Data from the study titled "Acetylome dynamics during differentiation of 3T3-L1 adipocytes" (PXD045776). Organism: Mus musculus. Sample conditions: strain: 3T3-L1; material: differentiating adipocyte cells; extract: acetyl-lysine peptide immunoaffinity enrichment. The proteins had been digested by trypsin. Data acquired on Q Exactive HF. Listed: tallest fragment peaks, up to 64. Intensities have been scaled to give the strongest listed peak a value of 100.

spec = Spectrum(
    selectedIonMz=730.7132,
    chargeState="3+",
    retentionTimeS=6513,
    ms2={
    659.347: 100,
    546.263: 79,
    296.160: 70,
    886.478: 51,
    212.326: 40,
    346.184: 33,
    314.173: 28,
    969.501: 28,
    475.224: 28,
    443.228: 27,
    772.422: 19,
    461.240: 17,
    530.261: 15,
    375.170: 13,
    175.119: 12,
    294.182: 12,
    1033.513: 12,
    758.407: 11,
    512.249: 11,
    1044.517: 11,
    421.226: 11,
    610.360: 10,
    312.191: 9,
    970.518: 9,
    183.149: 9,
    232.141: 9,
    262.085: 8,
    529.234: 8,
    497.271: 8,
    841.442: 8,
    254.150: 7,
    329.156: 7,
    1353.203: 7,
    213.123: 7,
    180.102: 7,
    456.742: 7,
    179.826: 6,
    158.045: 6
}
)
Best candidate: EK[Propionyl]FSPLTANLM[Oxidation]NLLAENGR (confidence 90%)
Modifications: propionylation on K2 and oxidation on M11; Calculated monoisotopic mass: 2189.1151 Da; Precursor error: +1.2 ppm; Intensity explained: 81%; Backbone bonds with an ion: 12 of 18; Observed mass: 2189.118 Da
Peak annotations: 175.119 y1 | 232.141 y2 | 346.184 y3 | 475.224 y4 | 546.263 y5 | 659.347 y6 | 772.422 y7 | 886.478 y8 | 1033.513 y9 | 314.173 b2 | 461.240 b3 | 758.407 b6 | 329.156 y3-NH3 | 529.234 y5-NH3 | 296.160 b2-H2O | 443.228 b3-H2O | 530.261 b4-H2O | 841.442 b7-H2O | 421.226 b7-H2O^2+ | 456.742 b8-H2O^2+ | 262.085 internal-M[Oxidation]N | 294.182 internal-PLT-H2O | 312.191 internal-PLT | 375.170 internal-NLM[Oxidation] | 497.271 internal-PLTAN | 610.360 internal-PLTANL